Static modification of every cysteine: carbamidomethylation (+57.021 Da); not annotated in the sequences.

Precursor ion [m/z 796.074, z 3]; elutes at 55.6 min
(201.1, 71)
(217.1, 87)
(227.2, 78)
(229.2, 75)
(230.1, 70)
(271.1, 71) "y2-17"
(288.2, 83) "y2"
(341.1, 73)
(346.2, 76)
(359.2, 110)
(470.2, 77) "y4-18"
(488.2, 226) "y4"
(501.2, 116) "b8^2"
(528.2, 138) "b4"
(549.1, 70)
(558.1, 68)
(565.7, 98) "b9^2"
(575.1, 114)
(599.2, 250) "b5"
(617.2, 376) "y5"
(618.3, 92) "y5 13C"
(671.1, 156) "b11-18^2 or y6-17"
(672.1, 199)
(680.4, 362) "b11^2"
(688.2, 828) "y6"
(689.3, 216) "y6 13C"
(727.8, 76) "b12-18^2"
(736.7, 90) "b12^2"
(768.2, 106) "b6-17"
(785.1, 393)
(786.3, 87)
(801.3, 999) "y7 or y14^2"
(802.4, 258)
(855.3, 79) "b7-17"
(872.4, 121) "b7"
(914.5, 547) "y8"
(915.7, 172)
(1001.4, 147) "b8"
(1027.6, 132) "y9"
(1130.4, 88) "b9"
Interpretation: QRQDAWSEENDLLLAETVLR
Conf.: near certain, 99%
PTMs: none | Elemental formula: C102H164N30O36 | Monoisotopic mass: 2385.1925 Da | Intensity explained: 73% | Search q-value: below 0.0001 | Taxon: Bacillus subtilis | Measured neutral mass: 2385.200 Da | Order taken from the database: Q1-D4, W6-S7, N10-D11, T17-V18, L19-R20

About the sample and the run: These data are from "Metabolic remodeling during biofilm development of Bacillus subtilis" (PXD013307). The biological source of the sample is Bacillus subtilis subsp. subtilis NCIB 3610 = ATCC 6051 = DSM 10. Sample conditions: strain: NCIB 3610; material: pellicle biofilm cells; time: 32 h. The protein sample was treated with trypsin for digestion. Precursor fragmentation: HCD. The fragment scans are low resolution (about ±0.5 m/z).